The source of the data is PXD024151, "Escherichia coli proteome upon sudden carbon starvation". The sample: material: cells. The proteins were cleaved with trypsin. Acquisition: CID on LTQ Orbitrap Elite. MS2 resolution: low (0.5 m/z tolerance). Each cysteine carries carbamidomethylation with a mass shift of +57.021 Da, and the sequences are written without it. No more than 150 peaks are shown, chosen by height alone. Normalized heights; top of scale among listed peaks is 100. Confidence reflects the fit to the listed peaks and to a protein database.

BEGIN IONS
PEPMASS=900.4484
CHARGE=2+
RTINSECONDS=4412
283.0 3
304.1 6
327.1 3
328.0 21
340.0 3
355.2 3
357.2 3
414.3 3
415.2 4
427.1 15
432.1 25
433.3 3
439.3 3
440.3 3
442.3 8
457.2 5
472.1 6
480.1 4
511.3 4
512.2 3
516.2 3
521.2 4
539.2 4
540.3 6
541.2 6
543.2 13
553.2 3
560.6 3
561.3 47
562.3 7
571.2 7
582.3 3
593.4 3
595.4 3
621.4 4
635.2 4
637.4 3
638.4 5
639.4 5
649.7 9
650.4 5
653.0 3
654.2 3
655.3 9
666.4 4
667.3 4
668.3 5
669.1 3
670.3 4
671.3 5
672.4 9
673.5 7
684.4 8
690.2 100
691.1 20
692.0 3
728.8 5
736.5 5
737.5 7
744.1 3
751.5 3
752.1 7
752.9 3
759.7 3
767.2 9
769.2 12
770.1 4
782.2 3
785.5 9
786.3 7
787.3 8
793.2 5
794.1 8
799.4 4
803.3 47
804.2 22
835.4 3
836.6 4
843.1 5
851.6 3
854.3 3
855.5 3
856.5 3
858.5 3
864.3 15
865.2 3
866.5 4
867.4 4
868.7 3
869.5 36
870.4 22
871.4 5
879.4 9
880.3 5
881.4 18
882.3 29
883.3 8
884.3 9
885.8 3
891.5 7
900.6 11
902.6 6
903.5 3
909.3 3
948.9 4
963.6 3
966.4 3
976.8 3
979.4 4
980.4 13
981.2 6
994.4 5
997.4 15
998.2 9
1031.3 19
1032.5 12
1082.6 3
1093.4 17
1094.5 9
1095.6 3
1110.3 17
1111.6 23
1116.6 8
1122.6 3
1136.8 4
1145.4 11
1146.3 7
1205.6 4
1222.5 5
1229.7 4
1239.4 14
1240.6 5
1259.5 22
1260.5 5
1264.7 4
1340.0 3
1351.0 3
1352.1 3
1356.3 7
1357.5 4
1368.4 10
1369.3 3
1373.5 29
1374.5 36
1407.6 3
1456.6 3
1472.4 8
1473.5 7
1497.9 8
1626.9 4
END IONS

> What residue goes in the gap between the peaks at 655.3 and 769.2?
Here the gap is 113.9, a match for asparagine (N) with its residue mass of 114.0.

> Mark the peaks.
- 304.1: y2+
- 432.1: y3+
- 561.3: y4+
- 690.2: y5+
- 803.3: y6+
- 1031.3: y8+
- 1145.4: y9+
- 1259.5: y10+
- 1373.5: y11+
- 328.0: b3+
- 427.1: b4+
- 541.2: b5+
- 655.3: b6+
- 769.2: b7+
- 997.4: b9+
- 1110.3: b10+
- 1239.4: b11+
- 543.2: y4-H2O+
- 884.3: y7-H2O+
- 881.4: b8-NH3+
- 979.4: b9-H2O+
- 980.4: b9-NH3+
- 1093.4: b10-NH3+
- 1222.5: b11-NH3+
- 562.3: y4+ 13C
- 691.1: y5+ 13C
- 770.1: b7+ 13C
- 804.2: y6+ 13C
- 981.2: b9-NH3+ 13C
- 998.2: b9+ 13C
- 1032.5: y8+ 13C
- 1094.5: b10-NH3+ 13C
- 1146.3: y9+ 13C
- 1240.6: b11+ 13C
- 1260.5: y10+ 13C

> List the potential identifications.
DVIVNNNEVIEEQER (prob. 99%)

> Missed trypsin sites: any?
It has none.

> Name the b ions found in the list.
b3, b4, b5, b6, b7, b9, b10 and b11.

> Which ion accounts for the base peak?
The peak at m/z 690.2 is y5+: the last 5 residues (EEQER), charge 1+.